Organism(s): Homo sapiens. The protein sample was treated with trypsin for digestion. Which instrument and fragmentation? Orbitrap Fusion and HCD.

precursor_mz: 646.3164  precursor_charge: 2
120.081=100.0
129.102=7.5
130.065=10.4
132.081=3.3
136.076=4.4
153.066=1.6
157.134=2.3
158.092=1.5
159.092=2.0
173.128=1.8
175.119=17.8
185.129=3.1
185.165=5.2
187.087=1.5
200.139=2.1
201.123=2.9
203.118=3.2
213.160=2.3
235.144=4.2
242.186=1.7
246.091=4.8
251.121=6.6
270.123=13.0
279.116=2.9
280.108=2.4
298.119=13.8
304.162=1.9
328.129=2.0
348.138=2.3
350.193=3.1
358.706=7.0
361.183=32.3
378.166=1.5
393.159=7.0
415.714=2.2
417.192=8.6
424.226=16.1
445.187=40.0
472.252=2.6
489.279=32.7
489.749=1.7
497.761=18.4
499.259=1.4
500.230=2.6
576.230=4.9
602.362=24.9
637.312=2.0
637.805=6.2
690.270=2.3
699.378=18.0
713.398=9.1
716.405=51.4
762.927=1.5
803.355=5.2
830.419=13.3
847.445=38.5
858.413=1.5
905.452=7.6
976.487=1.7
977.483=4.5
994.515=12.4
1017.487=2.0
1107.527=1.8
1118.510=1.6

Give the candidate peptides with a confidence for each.
  [Gln->pyro-Glu]-QWFMNLKGER	0.99

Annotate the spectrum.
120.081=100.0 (immonium F)
129.102=7.5 (unknown)
130.065=10.4 (unknown)
132.081=3.3 (unknown)
136.076=4.4 (unknown)
153.066=1.6 (unknown)
157.134=2.3 (unknown)
158.092=1.5 (y1-NH3)
159.092=2.0 (immonium W)
173.128=1.8 (unknown)
175.119=17.8 (y1)
185.129=3.1 (unknown)
185.165=5.2 (unknown)
187.087=1.5 (unknown)
200.139=2.1 (unknown)
201.123=2.9 (unknown)
203.118=3.2 (unknown)
213.160=2.3 (unknown)
235.144=4.2 (unknown)
242.186=1.7 (internal LK)
246.091=4.8 (internal MN)
251.121=6.6 (internal FM-CO)
270.123=13.0 (a2)
279.116=2.9 (internal FM)
280.108=2.4 (b2-H2O)
298.119=13.8 (b2)
304.162=1.9 (y2)
328.129=2.0 (unknown)
348.138=2.3 (unknown)
350.193=3.1 (y6-NH3²⁺)
358.706=7.0 (y6²⁺)
361.183=32.3 (y3)
378.166=1.5 (unknown)
393.159=7.0 (internal FMN)
415.714=2.2 (y7-NH3²⁺)
417.192=8.6 (a3)
424.226=16.1 (y7²⁺)
445.187=40.0 (b3)
472.252=2.6 (y4-NH3)
489.279=32.7 (y4)
489.749=1.7 (unknown)
497.761=18.4 (y8²⁺)
499.259=1.4 (unknown)
500.230=2.6 (unknown)
576.230=4.9 (b4)
602.362=24.9 (y5)
637.312=2.0 (precursor-H2O²⁺)
637.805=6.2 (precursor-NH3²⁺)
690.270=2.3 (b5)
699.378=18.0 (y6-NH3)
713.398=9.1 (unknown)
716.405=51.4 (y6)
762.927=1.5 (unknown)
803.355=5.2 (b6)
830.419=13.3 (y7-NH3)
847.445=38.5 (y7)
858.413=1.5 (unknown)
905.452=7.6 (unknown)
976.487=1.7 (unknown)
977.483=4.5 (y8-NH3)
994.515=12.4 (y8)
1017.487=2.0 (unknown)
1107.527=1.8 (unknown)
1118.510=1.6 (unknown)

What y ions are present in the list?
y1, y2, y3, y4, y5, y6, y7 and y8.

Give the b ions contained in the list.
b2, b3, b4, b5 and b6.

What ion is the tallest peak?
The peak at m/z 120.081 is immonium F: the immonium ion of phenylalanine.